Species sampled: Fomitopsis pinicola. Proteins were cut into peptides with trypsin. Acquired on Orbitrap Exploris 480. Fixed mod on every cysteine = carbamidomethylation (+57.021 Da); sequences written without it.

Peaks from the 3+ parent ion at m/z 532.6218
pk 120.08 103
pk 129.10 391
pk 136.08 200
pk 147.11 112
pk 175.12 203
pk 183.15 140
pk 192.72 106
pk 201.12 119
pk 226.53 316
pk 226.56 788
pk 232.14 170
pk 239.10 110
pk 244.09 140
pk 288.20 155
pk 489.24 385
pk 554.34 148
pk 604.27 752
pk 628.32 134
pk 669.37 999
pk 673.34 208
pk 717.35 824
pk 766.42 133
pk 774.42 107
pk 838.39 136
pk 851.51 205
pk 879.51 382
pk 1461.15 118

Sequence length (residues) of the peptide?
The peptide has 14 residues.

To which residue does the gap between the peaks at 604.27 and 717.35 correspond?
A residue mass of 113.08, that of leucine or isoleucine (L/I), matches the observed gap of 113.08.

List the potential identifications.
1. ARVVQDPLIDQEGR (99%)

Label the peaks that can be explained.
175.12 y1
232.14 y2
489.24 y4
604.27 y5
717.35 y6
554.34 b5
669.37 b6
766.42 b7
879.51 b8
851.51 a8
244.09 internal-QD

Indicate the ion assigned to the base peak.
m/z 669.37 is due to b6, that is, the first 6 residues (ARVVQD), charge 1+.

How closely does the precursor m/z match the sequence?
The calculated m/z comes out at 532.6215, for an error of +0.5 ppm.